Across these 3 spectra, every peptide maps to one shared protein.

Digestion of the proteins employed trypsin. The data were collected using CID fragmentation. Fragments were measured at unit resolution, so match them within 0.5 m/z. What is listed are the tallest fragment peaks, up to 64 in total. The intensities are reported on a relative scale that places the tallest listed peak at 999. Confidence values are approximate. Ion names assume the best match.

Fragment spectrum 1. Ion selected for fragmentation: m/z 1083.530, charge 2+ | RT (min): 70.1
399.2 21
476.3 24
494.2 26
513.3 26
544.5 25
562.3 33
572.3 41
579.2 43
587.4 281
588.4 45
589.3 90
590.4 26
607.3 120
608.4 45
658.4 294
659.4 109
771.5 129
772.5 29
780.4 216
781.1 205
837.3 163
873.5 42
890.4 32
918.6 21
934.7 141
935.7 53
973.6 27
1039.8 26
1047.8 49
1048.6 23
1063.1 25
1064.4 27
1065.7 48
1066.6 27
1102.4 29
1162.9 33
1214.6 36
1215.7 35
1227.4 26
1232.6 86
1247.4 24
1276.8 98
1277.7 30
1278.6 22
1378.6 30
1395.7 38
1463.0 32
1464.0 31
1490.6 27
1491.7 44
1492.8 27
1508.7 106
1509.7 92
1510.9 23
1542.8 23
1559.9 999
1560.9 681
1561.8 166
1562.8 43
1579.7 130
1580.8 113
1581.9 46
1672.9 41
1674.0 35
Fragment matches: y(5) 587.4 | y(6) 658.4 | y(7) 771.5 | y(8) 934.7 | y(9) 1047.8 | y(11) 1276.8 | y(14) 1559.9 | y(14)²⁺ 780.4 | y(15) 1672.9 | y(15)²⁺ 837.3 | y(16)²⁺ 918.6 | b(4) 494.2 | b(5) 607.3 | b(8) 890.4 | b(11) 1232.6 | b(12) 1395.7 | b(13) 1508.7 | b(14) 1579.7 | y(14)-NH3 1542.8 | b(4)-H2O 476.3 | b(5)-H2O 589.3 | b(8)-NH3 873.5 | b(11)-H2O 1214.6 | b(12)-NH3 1378.6 | b(13)-NH3 1491.7 | a(5) 579.2 | y(5) isotope 588.4 | b(5) isotope 608.4 | y(6) isotope 659.4 | y(7) isotope 772.5 | y(8) isotope 935.7 | y(9) isotope 1048.6 | y(11) isotope 1277.7 | b(13)-NH3 isotope 1492.8 | b(13) isotope 1509.7 | y(14) isotope 1560.9 | b(14) isotope 1580.8 | y(15) isotope 1674.0
ID: SENYLPGENDIYIAPAMIR
Probability: 99%
Runners-up: n/a

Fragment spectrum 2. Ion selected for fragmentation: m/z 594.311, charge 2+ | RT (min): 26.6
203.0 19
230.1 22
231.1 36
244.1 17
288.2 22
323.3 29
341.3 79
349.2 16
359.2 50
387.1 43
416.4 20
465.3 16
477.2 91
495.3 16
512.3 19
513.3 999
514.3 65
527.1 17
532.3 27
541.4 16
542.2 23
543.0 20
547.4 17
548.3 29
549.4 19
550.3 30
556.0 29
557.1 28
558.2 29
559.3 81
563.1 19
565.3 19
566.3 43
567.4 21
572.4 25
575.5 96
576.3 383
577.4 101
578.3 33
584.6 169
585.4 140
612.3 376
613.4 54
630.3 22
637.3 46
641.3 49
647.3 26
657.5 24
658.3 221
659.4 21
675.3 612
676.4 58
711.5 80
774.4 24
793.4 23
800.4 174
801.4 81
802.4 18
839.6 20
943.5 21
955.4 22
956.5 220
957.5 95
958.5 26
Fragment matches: y(4) 416.4 | y(5) 513.3 | y(6) 612.3 | y(7) 711.5 | y(8) 839.6 | b(4) 477.2 | b(5) 576.3 | b(6) 675.3 | b(9) 956.5 | y(5)-H2O 495.3 | b(5)-H2O 558.2 | b(5)-NH3 559.3 | b(6)-NH3 658.3 | a(5) 548.3 | a(6) 647.3 | y(5) isotope 514.3 | b(5) isotope 577.4 | y(6) isotope 613.4 | b(6)-NH3 isotope 659.4 | b(6) isotope 676.4 | b(9) isotope 957.5
ID: AYNQVVPPSGR
Probability: 99%
Runners-up: n/a

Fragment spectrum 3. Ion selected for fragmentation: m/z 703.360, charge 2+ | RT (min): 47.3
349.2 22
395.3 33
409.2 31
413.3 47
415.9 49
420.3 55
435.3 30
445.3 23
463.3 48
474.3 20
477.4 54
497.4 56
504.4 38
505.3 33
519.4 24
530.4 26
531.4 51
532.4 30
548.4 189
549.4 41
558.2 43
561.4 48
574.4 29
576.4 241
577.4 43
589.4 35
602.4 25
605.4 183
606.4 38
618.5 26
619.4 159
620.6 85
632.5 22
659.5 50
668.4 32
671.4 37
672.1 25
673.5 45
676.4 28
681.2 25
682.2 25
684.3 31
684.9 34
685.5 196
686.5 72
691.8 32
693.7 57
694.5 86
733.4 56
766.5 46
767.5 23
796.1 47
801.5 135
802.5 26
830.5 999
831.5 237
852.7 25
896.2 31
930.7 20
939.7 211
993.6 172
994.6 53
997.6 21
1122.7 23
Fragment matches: y(3) 409.2 | y(5) 605.4 | y(6) 676.4 | y(7) 733.4 | y(8) 830.5 | y(9) 993.6 | y(10) 1122.7 | b(4) 413.3 | b(5) 576.4 | b(6) 673.5 | b(8) 801.5 | b(10) 997.6 | y(6)-NH3 659.5 | b(4)-H2O 395.3 | a(5) 548.4 | parent-H2O²⁺ 694.5 | b(5) isotope 577.4 | y(5) isotope 606.4 | b(8) isotope 802.5 | y(8) isotope 831.5 | y(9) isotope 994.6
ID: LGLEYPGAPVSM[Oxidation]R
Probability: 99%
Runners-up: n/a

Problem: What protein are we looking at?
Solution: Transcription termination factor Rho (rho, A0A1M5QG38, Butyrivibrio fibrisolvens).

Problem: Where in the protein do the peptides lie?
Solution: SENYLPGENDIYIAPAMIR (210-228), LGLEYPGAPVSMR (286-298), AYNQVVPPSGR (414-424).

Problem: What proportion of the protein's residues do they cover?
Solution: 43/562 residues (8%).